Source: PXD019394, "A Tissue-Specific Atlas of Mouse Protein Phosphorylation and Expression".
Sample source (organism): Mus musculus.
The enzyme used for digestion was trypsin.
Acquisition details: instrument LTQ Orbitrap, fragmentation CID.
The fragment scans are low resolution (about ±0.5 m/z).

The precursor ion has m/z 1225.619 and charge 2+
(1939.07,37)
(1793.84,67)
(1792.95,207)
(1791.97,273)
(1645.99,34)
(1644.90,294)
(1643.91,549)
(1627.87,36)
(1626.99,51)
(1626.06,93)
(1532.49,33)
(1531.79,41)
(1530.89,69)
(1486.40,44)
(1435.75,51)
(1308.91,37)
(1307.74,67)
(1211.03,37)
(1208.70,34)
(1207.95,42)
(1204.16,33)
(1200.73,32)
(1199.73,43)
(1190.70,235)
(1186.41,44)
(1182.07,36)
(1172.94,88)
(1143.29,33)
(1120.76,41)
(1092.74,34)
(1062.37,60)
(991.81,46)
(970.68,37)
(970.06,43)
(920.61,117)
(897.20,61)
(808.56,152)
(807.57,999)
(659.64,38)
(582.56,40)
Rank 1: VLDALFPC[Carbamidomethyl]VQGGTTAIPGAFGC[Propionamide]GK
Match probability: 0.35
Assignments: 582.56 (y5); 659.64 (b6); 807.57 (y8); 808.56 (y8 M+1); 920.61 (y9); 970.06 (y19^2); 991.81 (y10); 1062.37 (y21^2); 1092.74 (y11); 1200.73 (b11); 1307.74 (y14); 1308.91 (y14 M+1); 1435.75 (y15); 1530.89 (b15); 1531.79 (b15 M+1); 1626.06 (b16-H2O); 1643.91 (b16); 1644.90 (b16 M+1); 1791.97 (y18); 1792.95 (y18 M+1); 1939.07 (y19)